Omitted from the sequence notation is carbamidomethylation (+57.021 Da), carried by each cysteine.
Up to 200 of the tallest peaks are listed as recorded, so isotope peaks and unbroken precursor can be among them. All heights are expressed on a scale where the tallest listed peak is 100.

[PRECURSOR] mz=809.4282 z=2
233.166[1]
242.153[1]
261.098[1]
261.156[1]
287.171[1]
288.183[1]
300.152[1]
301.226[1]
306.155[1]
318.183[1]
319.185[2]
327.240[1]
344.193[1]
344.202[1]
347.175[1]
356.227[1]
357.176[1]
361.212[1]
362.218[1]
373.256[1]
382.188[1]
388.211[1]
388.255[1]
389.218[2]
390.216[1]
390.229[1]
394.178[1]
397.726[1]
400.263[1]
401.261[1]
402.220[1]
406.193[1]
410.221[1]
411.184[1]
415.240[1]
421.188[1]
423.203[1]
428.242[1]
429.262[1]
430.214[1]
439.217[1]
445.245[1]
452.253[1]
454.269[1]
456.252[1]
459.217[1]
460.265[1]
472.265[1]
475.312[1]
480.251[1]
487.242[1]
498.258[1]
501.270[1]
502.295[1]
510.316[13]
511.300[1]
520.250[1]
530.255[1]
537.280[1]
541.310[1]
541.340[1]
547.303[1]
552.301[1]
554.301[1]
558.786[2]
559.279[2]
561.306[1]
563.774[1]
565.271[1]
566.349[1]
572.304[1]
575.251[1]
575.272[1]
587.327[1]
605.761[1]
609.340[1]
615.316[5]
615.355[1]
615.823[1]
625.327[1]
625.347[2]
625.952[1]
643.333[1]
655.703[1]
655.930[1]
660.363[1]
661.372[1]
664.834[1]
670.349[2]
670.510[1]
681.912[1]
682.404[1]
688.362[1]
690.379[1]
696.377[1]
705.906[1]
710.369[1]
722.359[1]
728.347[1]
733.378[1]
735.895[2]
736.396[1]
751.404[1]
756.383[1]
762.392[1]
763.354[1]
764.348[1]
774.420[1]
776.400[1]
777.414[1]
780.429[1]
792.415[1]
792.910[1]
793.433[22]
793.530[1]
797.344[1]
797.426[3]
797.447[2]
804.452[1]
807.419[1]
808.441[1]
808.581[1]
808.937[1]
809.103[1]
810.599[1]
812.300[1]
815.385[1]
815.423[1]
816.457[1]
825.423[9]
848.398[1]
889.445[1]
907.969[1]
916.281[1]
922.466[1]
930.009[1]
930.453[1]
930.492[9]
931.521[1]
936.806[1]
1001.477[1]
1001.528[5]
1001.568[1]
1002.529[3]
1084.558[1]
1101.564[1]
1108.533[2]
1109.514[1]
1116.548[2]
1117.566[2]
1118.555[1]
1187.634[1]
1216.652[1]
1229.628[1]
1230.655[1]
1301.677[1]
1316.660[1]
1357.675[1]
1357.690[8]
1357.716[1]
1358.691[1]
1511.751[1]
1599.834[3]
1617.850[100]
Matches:
1. FIGALDAHPADHVVR, firm, 99%
Mods: none | Chemical formula: C73H112N22O20 | Theoretical neutral mass: 1616.8423 Da | Matched intensity: 73% | Cleavages seen: 13 of 14
Explained peaks:
- precursor, 1617.85
- y7, 793.43
- y4, 510.32
- b8, 825.42
- y8, 930.49
- y13, 1357.69
- y11²⁺, 615.32
- y9, 1001.53
- y9+i, 1002.53
- a8, 797.43
- y14²⁺, 735.90
- b7-H2O, 670.35
- b4, 389.22
- y10, 1116.55
- y5, 625.35
- y10²⁺, 558.79
- b11, 1108.53
- y7-NH3, 776.40
- int. GALD, 357.18
- y9²⁺, 501.27
- b5, 502.30
- b7, 688.36
- y7-H2O²⁺, 388.21
- int. PADHV, 520.25
- a2, 233.17
- y6, 696.38
- b3, 318.18
- b14²⁺, 722.36
- y14²⁺+i, 736.40
- b2, 261.16
- y3, 373.26
- int. AHP, 306.16
- b8-H2O, 807.42
- y11²⁺+i, 615.82
- y13+i, 1358.69
- y3-NH3, 356.23
- y11, 1229.63
- b9, 922.47

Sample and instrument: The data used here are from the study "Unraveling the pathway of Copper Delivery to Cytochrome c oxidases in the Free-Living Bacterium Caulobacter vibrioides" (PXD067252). The biological source of the sample is Caulobacter vibrioides NA1000. The sample: strain: NA1000; material: whole cells. The peptides come from proteins digested with trypsin. MS/MS acquired on timsTOF Pro.